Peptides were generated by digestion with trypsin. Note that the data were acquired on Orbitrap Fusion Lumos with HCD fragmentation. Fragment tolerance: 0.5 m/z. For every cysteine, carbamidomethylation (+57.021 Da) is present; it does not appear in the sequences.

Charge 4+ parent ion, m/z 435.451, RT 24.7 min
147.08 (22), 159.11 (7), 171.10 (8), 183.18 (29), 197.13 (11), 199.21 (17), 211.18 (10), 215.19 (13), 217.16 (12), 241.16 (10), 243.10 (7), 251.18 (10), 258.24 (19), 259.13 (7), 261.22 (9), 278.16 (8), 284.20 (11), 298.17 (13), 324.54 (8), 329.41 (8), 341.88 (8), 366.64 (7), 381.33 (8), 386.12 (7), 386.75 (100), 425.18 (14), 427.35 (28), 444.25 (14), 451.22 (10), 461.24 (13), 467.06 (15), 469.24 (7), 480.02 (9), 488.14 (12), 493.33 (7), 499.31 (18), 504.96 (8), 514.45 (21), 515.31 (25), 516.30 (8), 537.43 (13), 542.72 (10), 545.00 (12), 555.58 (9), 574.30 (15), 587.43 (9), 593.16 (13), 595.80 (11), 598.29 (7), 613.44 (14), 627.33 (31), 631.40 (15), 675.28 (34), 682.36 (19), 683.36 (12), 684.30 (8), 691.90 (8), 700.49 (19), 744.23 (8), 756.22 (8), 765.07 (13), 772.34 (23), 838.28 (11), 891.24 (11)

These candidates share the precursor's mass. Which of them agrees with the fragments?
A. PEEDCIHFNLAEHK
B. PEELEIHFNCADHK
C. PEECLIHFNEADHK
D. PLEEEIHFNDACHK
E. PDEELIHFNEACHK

Choice D, PLEEEIHFNDACHK.

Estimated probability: 99%
Peaks accounted for: {"y1": 147.08, "y2": 284.20, "y3": 444.25, "y4": 515.31, "y6": 744.23, "y7": 891.24, "y9+++": 381.33, "y11++": 700.49, "y12++": 765.07, "b2": 211.18, "b4": 469.24, "b5": 598.29, "b9++": 555.58, "b4-H2O": 451.22, "a2": 183.18, "y4 13C": 516.30}